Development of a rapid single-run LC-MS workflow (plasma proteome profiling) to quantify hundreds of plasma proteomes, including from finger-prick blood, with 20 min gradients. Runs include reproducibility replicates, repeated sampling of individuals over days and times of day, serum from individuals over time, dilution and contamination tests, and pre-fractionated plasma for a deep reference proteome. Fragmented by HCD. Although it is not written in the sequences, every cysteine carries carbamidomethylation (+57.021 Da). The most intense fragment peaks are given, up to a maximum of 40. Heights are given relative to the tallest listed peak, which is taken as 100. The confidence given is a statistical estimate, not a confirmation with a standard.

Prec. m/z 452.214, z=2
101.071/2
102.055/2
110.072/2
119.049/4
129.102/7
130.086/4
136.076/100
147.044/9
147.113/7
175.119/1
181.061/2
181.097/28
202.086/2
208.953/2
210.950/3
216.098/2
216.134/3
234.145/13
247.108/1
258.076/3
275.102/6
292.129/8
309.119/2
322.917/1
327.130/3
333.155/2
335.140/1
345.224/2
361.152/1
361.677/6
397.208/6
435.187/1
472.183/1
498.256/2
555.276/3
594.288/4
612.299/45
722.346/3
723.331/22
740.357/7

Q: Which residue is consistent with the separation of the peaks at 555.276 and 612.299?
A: A difference of 57.023 is observed; it matches glycine (G), residue mass 57.021.

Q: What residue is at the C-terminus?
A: K, lysine.

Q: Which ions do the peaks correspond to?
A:
Q immonium: 101.07
y1-H2O: 129.10
y1-NH3: 130.09
Y immonium: 136.08
y1: 147.11
internal GGT: 216.10
y2-H2O: 216.13
y2: 234.15
b2-NH3: 275.10
b2: 292.13
y7-H2O++: 361.68
y3: 397.21
y4: 498.26
y5: 555.28
y6-H2O: 594.29
y6: 612.30
y7-H2O: 722.35
y7-NH3: 723.33
y7: 740.36

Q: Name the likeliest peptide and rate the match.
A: YQGGTYSK
Confidence: 99%

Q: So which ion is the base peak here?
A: m/z 136.076 is Y immonium: the immonium ion of tyrosine.

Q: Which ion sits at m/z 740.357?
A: The peak at m/z 740.357 comes from y7, that is, the last 7 residues (QGGTYSK), charge 1+.

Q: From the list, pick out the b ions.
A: b2.

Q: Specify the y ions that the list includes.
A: y1, y2, y3, y4, y5, y6 and y7.